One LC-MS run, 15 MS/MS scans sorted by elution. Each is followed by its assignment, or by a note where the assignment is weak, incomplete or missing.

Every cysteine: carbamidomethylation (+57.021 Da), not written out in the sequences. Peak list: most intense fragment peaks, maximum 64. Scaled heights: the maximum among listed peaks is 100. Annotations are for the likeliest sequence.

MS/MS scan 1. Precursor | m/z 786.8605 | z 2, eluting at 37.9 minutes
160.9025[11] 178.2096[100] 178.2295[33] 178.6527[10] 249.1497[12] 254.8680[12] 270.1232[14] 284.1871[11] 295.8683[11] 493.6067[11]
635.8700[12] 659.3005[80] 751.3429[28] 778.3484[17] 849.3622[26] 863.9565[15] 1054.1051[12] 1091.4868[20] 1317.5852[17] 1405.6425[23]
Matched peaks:
m/z 849.3622: y7
m/z 1091.4868: y8 +K[GG]
m/z 1317.5852: y10 +PE
m/z 659.3005: y10^2+
m/z 751.3429: y12^2+ +PS
m/z 778.3484: p-NH3^2+
Match: APSPEK[GG]AEEESER
Probability: 90%
Other possibilities: none
Mass error: +0.1 ppm
Taxon: Homo sapiens
Observed mass: 1571.706 Da

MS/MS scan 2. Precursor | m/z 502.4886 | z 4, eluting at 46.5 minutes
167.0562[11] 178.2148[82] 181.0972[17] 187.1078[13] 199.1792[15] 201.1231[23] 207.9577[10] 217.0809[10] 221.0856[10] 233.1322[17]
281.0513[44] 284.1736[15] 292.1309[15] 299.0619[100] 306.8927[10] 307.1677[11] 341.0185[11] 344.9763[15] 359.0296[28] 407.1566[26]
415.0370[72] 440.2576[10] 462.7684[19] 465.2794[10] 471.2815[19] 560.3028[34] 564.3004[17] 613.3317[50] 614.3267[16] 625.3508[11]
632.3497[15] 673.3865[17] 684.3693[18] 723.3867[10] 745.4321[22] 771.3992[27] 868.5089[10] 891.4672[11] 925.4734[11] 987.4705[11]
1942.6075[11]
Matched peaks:
m/z 284.1736: y2 +HK
m/z 613.3317: y5 +SEL
m/z 307.1677: y5^2+
m/z 684.3693: y6 +A
m/z 771.3992: y7 +S
m/z 987.4705: y9 +SE
m/z 292.1309: b2 +YQ
m/z 407.1566: b3 +D
Match: YQDIEK[GG]ESESASELHK
Probability: 90%
Other possibilities: none
Mass error: +1.2 ppm
Taxon: Homo sapiens
Observed mass: 2005.925 Da

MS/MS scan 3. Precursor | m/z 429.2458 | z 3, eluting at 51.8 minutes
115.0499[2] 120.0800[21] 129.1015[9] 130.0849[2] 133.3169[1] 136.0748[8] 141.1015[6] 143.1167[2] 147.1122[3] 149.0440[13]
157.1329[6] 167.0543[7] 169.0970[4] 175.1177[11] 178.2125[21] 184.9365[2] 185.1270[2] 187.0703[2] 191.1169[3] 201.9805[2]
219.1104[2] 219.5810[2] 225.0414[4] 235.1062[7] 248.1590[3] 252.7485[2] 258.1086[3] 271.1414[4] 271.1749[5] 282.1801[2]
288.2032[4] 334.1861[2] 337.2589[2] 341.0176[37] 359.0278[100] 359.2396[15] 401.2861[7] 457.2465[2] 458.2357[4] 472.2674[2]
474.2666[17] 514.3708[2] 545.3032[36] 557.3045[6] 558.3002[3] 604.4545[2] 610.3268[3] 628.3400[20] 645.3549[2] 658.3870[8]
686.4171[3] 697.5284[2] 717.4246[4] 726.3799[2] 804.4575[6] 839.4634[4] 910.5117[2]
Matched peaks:
m/z 175.1177: y1 +R
m/z 288.2032: y2 +I
m/z 359.2396: y3 +A
m/z 474.2666: y4 +D
m/z 545.3032: y5 +A
m/z 658.3870: y6 +I
m/z 458.2357: b4
m/z 557.3045: b5 +V
m/z 628.3400: b6 +A
m/z 271.1749: y2-NH3
m/z 610.3268: b6-H2O
m/z 258.1086: int. ADA
Match: SK[GG]GAVAIADAIR
Probability: 99%
Other possibilities: none
Mass error: +0.4 ppm
Taxon: Homo sapiens
Observed mass: 1284.716 Da

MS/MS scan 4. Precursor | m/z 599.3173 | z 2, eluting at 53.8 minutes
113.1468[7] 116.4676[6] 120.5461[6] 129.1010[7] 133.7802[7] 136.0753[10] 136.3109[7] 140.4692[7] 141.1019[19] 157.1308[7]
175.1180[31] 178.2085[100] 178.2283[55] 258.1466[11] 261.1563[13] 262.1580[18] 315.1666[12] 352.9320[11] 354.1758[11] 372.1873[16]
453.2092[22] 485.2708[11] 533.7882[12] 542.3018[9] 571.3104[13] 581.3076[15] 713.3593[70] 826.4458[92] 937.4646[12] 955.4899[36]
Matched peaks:
m/z 175.1180: y1 +R
m/z 453.2092: y3 +YD
m/z 713.3593: y5 +LF
m/z 826.4458: y6 +I
m/z 955.4899: y7 +E
m/z 372.1873: b2 +K[GG]E
m/z 485.2708: b3 +I
m/z 354.1758: b2-H2O
m/z 136.0753: imm(Y)
Match: K[GG]EILFYDR
Probability: 99%
Other possibilities: none
Mass error: +0.9 ppm
Taxon: Homo sapiens
Observed mass: 1196.620 Da

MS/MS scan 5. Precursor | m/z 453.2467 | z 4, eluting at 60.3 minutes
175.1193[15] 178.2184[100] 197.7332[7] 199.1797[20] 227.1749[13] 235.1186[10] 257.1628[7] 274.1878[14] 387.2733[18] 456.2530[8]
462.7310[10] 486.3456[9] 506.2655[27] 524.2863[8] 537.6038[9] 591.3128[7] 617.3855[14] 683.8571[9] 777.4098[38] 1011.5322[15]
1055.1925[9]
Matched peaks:
m/z 175.1193: y1 +R
m/z 274.1878: y2 +V
m/z 387.2733: y3 +I
m/z 486.3456: y4 +V
m/z 617.3855: y5 +M
m/z 777.4098: y6 +C
m/z 1011.5322: y8 +PH
m/z 506.2655: y8^2+
m/z 591.3128: y10^2+ +GL
m/z 227.1749: b2 +IL
m/z 257.1628: y2-NH3
m/z 199.1797: a2
m/z 235.1186: int. PH
Match: ILCK[GG]GLPHCMVIVR
Probability: 99%
Other possibilities: none
Mass error: +0.1 ppm
Taxon: Homo sapiens
Observed mass: 1808.958 Da

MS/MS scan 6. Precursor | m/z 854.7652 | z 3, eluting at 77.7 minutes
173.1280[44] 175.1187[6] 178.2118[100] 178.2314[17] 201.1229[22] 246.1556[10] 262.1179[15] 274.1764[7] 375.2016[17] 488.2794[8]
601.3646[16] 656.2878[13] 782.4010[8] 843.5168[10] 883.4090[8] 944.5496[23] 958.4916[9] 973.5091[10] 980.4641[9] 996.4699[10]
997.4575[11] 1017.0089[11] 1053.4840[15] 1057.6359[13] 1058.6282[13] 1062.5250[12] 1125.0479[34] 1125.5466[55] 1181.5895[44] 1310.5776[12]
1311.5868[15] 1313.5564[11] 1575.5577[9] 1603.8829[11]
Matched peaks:
m/z 175.1187: y1 +R
m/z 246.1556: y2 +A
m/z 375.2016: y3 +E
m/z 488.2794: y4 +I
m/z 601.3646: y5 +I
m/z 944.5496: y7 +TK[GG]
m/z 1057.6359: y8 +L
m/z 1125.0479: y19^2+
m/z 1181.5895: y20^2+ +I
m/z 201.1229: b2 +TV
m/z 173.1280: a2
m/z 1125.5466: y19^2+ 13C
Match: TVIGCSGFHGDCLTLTK[GG]IIEAR
Probability: 90%
Other possibilities: none
Mass error: +0.3 ppm
Taxon: Homo sapiens
Observed mass: 2561.274 Da

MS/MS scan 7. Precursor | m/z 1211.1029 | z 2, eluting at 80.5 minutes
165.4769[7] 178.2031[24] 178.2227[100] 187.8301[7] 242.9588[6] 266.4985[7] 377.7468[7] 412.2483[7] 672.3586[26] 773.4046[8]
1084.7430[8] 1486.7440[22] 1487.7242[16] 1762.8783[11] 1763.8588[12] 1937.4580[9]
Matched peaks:
m/z 672.3586: y6
m/z 773.4046: y7 +T
m/z 1486.7440: y14
m/z 1762.8783: y16 +YI
Match: [Acetyl]-M[Oxidation]NK[GG]LYIGNLNESVTPADLEK
Probability: 60%
Other possibilities: something else, 40%
Observed mass: 2420.191 Da

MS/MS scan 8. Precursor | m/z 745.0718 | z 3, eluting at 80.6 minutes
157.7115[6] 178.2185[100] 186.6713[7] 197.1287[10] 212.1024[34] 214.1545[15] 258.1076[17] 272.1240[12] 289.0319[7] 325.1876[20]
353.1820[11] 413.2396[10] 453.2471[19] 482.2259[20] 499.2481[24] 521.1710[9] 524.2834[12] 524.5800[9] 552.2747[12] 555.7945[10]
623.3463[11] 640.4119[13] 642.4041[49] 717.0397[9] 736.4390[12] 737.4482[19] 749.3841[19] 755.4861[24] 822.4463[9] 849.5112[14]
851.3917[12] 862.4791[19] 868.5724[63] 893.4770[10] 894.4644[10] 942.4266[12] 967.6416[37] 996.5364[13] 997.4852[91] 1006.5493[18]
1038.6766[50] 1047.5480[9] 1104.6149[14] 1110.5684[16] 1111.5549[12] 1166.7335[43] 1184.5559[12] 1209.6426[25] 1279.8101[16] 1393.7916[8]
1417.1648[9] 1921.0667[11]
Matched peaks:
m/z 997.4852: y7
m/z 1110.5684: y8 +L
m/z 555.7945: y8^2+
m/z 1209.6426: y9 +V
m/z 996.5364: y16^2+
m/z 499.2481: b4
m/z 353.1820: b3-NH3
m/z 482.2259: b4-NH3
m/z 822.4463: b7-H2O
m/z 893.4770: b8-H2O
m/z 894.4644: b8-NH3
m/z 1006.5493: b9-H2O
m/z 214.1545: a2
m/z 413.2396: int. LVEA
Match: QIQELVEAIVLPMNHK[GG]EK
Probability: 90%
Other possibilities: none
Mass error: -0.0 ppm
Taxon: Homo sapiens
Observed mass: 2232.194 Da

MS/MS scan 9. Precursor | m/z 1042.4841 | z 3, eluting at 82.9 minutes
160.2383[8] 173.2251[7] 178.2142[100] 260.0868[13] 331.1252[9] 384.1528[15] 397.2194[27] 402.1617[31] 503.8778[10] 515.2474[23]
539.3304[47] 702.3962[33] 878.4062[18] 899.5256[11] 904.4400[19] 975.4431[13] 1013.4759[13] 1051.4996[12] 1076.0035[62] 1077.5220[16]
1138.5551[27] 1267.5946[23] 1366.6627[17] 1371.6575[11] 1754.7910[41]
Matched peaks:
m/z 539.3304: y5
m/z 702.3962: y6 +Y
m/z 1138.5551: y10
m/z 1267.5946: y11 +E
m/z 1366.6627: y12 +V
m/z 1754.7910: y15 +PMC
m/z 1076.0035: y18^2+ +PGK[GG]
m/z 1013.4759: y27^3+
m/z 260.0868: b3 +SGD
m/z 331.1252: b4 +A
m/z 402.1617: b5 +A
m/z 515.2474: b6 +I
m/z 975.4431: b10
m/z 1371.6575: b13 +PGK[GG]
m/z 384.1528: b5-H2O
m/z 397.2194: int. PGK[GG]
Match: SGDAAIVDM[Oxidation]VPGK[GG]PMCVESFSDYPPLGR
Probability: 90%
Other possibilities: none
Mass error: +0.0 ppm
Observed mass: 3124.430 Da

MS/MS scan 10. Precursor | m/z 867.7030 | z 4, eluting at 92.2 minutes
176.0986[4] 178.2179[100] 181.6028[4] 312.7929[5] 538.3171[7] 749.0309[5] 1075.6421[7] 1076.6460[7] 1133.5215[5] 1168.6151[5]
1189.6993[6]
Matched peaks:
m/z 1075.6421: y9
m/z 538.3171: y9^2+
m/z 1189.6993: y10 +N
m/z 1076.6460: y9 13C
Match: EPQGLAEK[GG]SPLQTIGEEQTQNPYTELLVLK
Probability: 60%
Other possibilities: something else, 40%
Observed mass: 3466.783 Da

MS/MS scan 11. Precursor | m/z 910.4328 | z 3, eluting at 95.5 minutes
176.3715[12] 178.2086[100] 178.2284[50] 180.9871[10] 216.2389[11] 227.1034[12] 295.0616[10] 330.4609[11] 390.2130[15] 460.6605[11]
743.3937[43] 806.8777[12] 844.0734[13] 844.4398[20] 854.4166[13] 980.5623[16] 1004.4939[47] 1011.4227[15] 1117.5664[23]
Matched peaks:
m/z 743.3937: y6
m/z 844.4398: y7 +T
m/z 1117.5664: y9 +LC
m/z 806.8777: b12^2+
m/z 854.4166: b13-H2O^2+
Match: DVK[GG]FPLM[Oxidation]LDMYELCTPELQEK
Probability: 30%
Other possibilities: DVK[GG]FPLMLDM[Oxidation]YELCTPELQEK, 30%; something else, 40%
Localization is not certain.
Observed mass: 2728.277 Da

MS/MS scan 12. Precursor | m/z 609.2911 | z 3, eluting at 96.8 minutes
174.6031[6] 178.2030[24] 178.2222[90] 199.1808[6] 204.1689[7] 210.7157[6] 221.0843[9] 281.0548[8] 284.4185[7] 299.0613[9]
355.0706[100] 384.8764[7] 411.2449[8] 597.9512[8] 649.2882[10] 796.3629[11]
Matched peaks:
m/z 649.2882: y5
m/z 796.3629: y6 +F
Match: ELK[GG]WLDMFSNWDK
Probability: 60%
Other possibilities: something else, 40%
Observed mass: 1824.851 Da

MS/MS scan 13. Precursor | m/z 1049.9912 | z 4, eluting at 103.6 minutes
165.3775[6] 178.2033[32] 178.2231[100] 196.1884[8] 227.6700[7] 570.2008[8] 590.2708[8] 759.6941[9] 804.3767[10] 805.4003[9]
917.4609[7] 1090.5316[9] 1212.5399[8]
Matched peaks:
m/z 590.2708: y5
m/z 804.3767: y7 +VD
m/z 917.4609: y8 +I
m/z 1090.5316: y19^2+
m/z 1212.5399: y21^2+ +ED
m/z 570.2008: b5-H2O
Match: ELDDDVTESVKDLLSNEDAADDAFK[GG]TSELIVDGQEEK
Probability: 30%
Other possibilities: ELDDDVTESVK[GG]DLLSNEDAADDAFKTSELIVDGQEEK, 30%; something else, 40%
Localization is not certain.
Observed mass: 4195.936 Da

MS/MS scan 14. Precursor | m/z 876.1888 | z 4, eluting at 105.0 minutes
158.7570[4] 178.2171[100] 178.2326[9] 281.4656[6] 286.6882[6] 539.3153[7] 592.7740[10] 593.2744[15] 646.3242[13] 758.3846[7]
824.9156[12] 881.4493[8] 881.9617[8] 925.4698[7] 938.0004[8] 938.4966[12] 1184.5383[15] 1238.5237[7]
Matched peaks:
m/z 646.3242: y5
m/z 1184.5383: y9
m/z 592.7740: y9^2+
m/z 824.9156: b14^2+
m/z 881.4493: b15^2+ +L
m/z 938.0004: b16^2+ +L
m/z 938.4966: b16^2+ 13C
Match: NHELSGLNK[GG]EELAVLLLQSDPFFM[Oxidation]PEICK
Probability: 60%
Other possibilities: something else, 40%
Observed mass: 3500.726 Da

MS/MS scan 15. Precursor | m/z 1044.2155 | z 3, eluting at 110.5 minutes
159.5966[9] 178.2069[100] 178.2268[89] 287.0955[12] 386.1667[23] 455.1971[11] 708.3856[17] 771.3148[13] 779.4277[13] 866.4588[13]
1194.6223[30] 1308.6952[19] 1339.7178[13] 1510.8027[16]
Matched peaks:
m/z 708.3856: y6
m/z 779.4277: y7 +A
m/z 866.4588: y8 +S
m/z 1194.6223: y12
m/z 287.0955: b3 +DNG
m/z 386.1667: b4 +V
m/z 1308.6952: b25-NH3^2+
Match: DNGVVPVVK[GG]ELMGEEILGASLSAPLTSYK
Probability: 60%
Other possibilities: something else, 40%
Observed mass: 3129.625 Da

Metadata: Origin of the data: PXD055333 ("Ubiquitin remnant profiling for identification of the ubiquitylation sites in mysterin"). Sample species: Homo sapiens. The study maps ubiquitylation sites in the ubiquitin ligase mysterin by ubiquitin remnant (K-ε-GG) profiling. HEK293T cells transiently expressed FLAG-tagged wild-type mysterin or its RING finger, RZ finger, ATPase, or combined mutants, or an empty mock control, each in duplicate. HEK293T lysates trypsin-digested; K-ε-GG ubiquitin remnant peptides enriched (PTMScan kit); EASY-nLC 1200 C18 120-min gradient; Orbitrap Fusion Lumos DDA, HCD 30%. Enzymatic digestion was performed using trypsin. MS/MS on Orbitrap Fusion Lumos, fragmentation by HCD.